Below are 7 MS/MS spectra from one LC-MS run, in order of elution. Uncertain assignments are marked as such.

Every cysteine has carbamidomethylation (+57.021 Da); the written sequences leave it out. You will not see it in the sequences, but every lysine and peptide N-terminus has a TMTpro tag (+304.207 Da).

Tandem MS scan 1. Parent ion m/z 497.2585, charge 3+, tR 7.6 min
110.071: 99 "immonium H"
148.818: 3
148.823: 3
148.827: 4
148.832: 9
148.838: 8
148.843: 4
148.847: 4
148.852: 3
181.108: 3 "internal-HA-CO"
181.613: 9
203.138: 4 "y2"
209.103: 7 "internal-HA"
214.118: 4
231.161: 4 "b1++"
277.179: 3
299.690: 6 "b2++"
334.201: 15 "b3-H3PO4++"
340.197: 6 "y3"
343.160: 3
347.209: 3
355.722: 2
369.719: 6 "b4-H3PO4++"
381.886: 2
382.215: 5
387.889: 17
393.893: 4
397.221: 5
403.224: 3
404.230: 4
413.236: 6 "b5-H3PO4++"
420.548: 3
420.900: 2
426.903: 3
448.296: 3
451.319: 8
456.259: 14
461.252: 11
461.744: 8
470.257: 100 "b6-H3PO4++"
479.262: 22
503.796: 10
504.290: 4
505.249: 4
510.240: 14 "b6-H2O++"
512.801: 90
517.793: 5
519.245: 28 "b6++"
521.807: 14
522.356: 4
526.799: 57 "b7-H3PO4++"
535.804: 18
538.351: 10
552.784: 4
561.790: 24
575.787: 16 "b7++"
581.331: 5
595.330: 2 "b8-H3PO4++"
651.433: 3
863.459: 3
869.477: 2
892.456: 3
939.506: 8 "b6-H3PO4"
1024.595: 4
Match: RHS[Phospho]ASNLHAL
Confidence: 99%
Not ruled out: -
Molecular formula: C54[13C]7H102N19[15N]2O20P
Calculated monoisotopic mass: 1488.7523 Da
Share of listed intensity explained: 50%
Source protein: mRNA decay activator protein ZFP36L2 (ZFP36L2, P47974)
Specificity: one end was not made by the enzyme

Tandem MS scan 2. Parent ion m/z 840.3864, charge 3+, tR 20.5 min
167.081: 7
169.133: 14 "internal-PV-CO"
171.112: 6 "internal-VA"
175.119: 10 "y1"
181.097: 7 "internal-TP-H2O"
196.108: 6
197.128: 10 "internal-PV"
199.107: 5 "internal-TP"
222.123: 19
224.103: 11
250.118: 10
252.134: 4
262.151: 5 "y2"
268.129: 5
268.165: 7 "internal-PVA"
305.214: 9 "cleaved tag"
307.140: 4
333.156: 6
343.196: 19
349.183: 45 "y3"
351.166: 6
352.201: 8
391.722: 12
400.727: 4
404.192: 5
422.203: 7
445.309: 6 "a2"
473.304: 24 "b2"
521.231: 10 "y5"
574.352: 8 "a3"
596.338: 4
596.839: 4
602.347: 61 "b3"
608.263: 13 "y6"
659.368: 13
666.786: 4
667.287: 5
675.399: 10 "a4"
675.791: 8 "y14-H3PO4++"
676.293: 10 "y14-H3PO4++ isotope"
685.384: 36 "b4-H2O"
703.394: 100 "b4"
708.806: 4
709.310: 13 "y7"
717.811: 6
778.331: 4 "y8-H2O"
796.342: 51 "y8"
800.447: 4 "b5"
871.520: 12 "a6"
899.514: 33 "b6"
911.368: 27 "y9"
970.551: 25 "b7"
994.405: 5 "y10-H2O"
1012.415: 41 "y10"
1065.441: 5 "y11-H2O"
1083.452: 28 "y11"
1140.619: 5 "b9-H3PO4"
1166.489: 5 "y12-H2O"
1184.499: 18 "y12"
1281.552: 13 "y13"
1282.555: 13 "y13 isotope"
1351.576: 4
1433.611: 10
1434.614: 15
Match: PAETPVATS[Phospho]PTATDSTSGDSSR
Confidence: 90%
Not ruled out: PAETPVAT[Phospho]SPTATDSTSGDSSR (5%)
Molecular formula: C93[13C]7H165N26[15N]2O45P
Calculated monoisotopic mass: 2518.1397 Da
Share of listed intensity explained: 78%
Source protein: UV excision repair protein RAD23 homolog B (RAD23B, P54727)

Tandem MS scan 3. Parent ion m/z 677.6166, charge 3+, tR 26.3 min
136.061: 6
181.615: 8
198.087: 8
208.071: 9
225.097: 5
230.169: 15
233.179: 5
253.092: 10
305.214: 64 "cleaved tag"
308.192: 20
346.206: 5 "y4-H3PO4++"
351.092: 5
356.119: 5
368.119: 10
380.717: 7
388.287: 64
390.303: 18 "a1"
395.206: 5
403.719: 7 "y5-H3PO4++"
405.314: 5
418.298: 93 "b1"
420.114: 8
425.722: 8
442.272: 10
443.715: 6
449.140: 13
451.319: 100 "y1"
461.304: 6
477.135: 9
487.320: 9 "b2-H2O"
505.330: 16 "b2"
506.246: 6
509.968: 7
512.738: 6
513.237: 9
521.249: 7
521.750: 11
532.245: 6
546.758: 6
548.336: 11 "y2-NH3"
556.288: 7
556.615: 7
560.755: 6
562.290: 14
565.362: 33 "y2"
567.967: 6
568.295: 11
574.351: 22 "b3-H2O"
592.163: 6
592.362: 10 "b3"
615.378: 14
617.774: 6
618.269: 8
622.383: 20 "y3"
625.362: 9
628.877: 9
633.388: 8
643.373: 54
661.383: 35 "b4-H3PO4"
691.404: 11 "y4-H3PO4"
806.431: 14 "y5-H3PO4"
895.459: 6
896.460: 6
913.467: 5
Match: LSSS[Phospho]SS[Phospho]NDS[Phospho]GNK
Confidence: 40%
Not ruled out: LSSS[Phospho]S[Phospho]SNDS[Phospho]GNK (30%); LSSSS[Phospho]S[Phospho]NDS[Phospho]GNK (20%)
Source protein: Neuroblast differentiation-associated protein AHNAK (AHNAK, Q09666)

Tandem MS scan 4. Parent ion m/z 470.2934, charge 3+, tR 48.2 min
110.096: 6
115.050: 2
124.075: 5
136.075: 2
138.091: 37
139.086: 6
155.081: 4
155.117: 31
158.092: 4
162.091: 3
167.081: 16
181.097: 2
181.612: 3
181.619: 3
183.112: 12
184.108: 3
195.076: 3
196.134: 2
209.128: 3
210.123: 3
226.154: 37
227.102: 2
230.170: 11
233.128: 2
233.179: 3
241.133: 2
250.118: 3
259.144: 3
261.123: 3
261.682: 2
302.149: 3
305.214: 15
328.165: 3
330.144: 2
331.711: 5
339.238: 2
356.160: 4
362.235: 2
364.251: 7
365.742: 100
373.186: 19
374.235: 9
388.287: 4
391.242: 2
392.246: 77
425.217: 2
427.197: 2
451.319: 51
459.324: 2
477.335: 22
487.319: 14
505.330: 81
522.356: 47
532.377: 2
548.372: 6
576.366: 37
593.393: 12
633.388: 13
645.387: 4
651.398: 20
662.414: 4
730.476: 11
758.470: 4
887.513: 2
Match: unknown

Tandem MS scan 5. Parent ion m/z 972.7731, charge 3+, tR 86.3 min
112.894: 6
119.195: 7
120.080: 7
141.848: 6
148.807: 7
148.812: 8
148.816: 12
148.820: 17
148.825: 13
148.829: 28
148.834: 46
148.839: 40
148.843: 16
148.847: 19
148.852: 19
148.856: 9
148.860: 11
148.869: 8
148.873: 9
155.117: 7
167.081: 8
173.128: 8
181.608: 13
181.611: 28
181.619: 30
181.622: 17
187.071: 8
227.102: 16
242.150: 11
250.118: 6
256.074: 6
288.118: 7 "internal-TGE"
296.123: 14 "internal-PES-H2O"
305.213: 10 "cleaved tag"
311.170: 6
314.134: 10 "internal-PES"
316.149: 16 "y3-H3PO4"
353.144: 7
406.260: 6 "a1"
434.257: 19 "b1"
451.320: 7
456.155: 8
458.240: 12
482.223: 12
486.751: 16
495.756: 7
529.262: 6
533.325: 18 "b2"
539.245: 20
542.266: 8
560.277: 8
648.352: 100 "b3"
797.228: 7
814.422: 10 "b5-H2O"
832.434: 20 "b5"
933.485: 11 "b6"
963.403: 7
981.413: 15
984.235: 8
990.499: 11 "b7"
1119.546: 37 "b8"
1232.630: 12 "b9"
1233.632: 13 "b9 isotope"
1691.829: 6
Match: EVDPSTGELQSLQMPESEGPSS[Phospho]LD
Confidence: 40%
Not ruled out: EVDPSTGELQSLQMPES[Phospho]EGPSSLD (20%); EVDPSTGELQS[Phospho]LQMPESEGPSSLD (15%); EVDPSTGELQSLQMPESEGPS[Phospho]SLD (10%)
Source protein: Sequestosome-1 (SQSTM1, Q13501)

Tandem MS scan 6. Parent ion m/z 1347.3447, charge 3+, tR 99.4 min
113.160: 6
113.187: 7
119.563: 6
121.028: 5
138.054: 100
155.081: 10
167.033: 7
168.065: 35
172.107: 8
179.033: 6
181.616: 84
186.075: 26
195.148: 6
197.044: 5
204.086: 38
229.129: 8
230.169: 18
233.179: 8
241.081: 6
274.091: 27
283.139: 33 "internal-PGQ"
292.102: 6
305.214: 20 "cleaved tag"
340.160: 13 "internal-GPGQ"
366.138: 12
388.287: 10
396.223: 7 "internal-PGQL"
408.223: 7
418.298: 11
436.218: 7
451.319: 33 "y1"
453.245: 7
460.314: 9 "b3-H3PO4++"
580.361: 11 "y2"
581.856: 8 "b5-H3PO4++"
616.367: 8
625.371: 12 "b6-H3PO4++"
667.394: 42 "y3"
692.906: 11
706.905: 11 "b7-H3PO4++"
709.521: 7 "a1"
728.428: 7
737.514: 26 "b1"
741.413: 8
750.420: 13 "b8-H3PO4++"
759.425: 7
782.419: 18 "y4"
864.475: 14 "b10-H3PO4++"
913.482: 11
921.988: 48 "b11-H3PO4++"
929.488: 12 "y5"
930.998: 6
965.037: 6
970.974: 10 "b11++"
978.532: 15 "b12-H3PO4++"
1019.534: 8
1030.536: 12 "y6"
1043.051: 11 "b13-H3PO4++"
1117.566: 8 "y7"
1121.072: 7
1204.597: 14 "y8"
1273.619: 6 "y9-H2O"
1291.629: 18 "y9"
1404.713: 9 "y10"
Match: KIS[Phospho]ENSYSLDDLEIGPGQLSSSTFDSEK isolated at M+1
Confidence: 95%
Not ruled out: -
Molecular formula: C154[13C]21H280N35[15N]6O64P
Calculated monoisotopic mass: 4038.0180 Da
Share of listed intensity explained: 44%
Source protein: LIM domain and actin-binding protein 1 (LIMA1, Q9UHB6)

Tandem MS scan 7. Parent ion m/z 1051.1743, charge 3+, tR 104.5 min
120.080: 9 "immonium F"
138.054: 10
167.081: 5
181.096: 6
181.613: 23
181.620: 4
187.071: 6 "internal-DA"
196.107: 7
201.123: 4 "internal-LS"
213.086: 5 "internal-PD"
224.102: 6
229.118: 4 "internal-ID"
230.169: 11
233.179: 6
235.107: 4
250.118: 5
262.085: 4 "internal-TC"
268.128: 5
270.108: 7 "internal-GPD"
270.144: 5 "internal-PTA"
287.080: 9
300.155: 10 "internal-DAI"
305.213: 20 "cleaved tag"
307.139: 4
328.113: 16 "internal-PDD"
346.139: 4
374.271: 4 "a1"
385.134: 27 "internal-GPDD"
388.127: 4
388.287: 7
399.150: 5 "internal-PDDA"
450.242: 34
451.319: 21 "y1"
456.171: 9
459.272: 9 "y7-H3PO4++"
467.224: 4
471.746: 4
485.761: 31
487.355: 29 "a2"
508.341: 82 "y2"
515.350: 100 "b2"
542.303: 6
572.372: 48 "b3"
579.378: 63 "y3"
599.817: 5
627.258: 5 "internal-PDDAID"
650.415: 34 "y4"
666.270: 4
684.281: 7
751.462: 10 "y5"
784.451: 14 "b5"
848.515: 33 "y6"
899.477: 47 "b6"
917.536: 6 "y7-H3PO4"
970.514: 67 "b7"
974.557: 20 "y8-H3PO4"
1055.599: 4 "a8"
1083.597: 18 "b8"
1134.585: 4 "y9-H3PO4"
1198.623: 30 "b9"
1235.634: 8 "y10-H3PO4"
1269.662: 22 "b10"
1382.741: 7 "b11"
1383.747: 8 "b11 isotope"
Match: PIGPDDAIDALSSDFTCGS[Phospho]PTAAGK
Confidence: 99%
Not ruled out: -
Molecular formula: C120[13C]14H214N29[15N]4O49PS
Calculated monoisotopic mass: 3150.5078 Da
Share of listed intensity explained: 78%
Source protein: Calpastatin (CAST, P20810)

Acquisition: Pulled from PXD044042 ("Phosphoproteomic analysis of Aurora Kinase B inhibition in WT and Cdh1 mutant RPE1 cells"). In terms of species, the sample is from Homo sapiens. The sample: strain: RPE1; material: cells; tmt mix: wild type and Cdh1 mutant, barasertib and untreated. Proteins were digested with trypsin. For these measurements the instrument was Orbitrap Eclipse and fragmentation was done by HCD.